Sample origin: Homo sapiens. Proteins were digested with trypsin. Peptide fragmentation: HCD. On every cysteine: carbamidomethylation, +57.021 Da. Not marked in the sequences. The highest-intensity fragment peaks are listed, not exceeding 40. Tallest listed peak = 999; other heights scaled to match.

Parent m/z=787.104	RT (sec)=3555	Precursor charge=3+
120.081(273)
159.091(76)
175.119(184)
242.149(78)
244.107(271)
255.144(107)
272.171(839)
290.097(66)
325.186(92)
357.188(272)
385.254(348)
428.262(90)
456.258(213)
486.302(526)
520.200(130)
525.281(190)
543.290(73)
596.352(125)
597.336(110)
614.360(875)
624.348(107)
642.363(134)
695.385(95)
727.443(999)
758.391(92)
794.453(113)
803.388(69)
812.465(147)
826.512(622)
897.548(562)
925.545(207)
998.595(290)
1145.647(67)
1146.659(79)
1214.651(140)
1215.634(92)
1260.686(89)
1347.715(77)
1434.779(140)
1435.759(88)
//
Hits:
* WGIVSVGLISSDFTAVLQTLPR (very strong)
Modified residues: none
Formula: C109H175N27O31
Explained intensity: 88%
Cleavages seen: 18 of 21
From protein: Trans-1,2-dihydrobenzene-1,2-diol dehydrogenase (DHDH, Q9UQ10)
Position in protein: 5-26
Protein's organism: Homo sapiens
Neutral mass: 2358.290 Da
Order taken from the database: W1-G2, G7-L8, D12-F13
Fragment assignments: 120.081 (immonium F) | 159.091 (immonium W) | 175.119 (y1) | 242.149 (LQ internal) | 244.107 (b2) | 255.144 (y2-17) | 272.171 (y2) | 290.097 (SSD internal) | 357.188 (b3) | 385.254 (y3) | 428.262 (a4) | 456.258 (b4) | 486.302 (y4) | 525.281 (b5-18) | 543.290 (b5) | 596.352 (y5-18) | 597.336 (y5-17) | 614.360 (y5) | 624.348 (b6-18) | 642.363 (b6) | 727.443 (y6) | 794.453 (b8-18) | 812.465 (b8) | 826.512 (y7) | 897.548 (y8) | 925.545 (b9) | 998.595 (y9) | 1260.686 (y11) | 1347.715 (y12)